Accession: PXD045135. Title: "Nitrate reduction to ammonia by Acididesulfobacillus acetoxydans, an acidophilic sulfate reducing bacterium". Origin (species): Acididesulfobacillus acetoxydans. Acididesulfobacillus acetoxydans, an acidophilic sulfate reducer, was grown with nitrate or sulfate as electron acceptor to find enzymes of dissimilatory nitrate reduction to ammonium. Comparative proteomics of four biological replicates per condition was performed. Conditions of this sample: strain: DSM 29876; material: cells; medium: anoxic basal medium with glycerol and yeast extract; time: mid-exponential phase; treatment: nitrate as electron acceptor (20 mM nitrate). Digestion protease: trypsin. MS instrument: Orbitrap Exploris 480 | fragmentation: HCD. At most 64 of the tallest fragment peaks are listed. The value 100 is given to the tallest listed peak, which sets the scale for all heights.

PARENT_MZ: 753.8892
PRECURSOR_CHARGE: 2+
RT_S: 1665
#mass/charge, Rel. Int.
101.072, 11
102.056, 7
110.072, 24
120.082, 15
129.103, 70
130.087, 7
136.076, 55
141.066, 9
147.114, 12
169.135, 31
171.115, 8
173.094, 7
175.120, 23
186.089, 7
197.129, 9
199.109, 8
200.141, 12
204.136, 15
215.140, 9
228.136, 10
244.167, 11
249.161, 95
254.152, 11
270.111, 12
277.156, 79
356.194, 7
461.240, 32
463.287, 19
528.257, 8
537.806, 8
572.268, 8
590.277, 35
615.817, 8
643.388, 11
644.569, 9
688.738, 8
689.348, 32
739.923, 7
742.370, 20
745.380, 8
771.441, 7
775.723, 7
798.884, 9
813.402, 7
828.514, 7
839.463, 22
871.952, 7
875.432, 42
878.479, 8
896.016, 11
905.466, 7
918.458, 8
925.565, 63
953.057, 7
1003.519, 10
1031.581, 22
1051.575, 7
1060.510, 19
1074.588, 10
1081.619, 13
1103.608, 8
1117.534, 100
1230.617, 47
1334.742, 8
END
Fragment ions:
147.114,y1
204.136,y2
461.240,y5
590.277,y6
689.348,y7
875.432,y8
1060.510,y10
1117.534,y11
1230.617,y12
615.817,y12(2+)
277.156,b2
129.103,y1-H2O
130.087,y1-NH3
572.268,y6-H2O
249.161,a2
745.380,precursor-NH3(2+)
171.115,IG internal
186.089,GQ internal
228.136,IGG internal
356.194,IGGQ internal
101.072,Imm-Q
102.056,Imm-E
136.076,Imm-Y
Peptide: LYIGGQWVEGAEGK [99%]
Calculated monoisotopic mass: 1505.7514 Da
Error: +8.2 ppm
Share of listed intensity explained: 58%
Backbone bonds with an ion: 9 of 13
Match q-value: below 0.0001
From protein: Aldehyde dehydrogenase B (DEACI_0771, A0A8S0WW96)
Protein positions: 11-24
Neutral mass: 1505.764 Da
Stretches of unproven order: L1-Y2, G5-Q6, G10-E12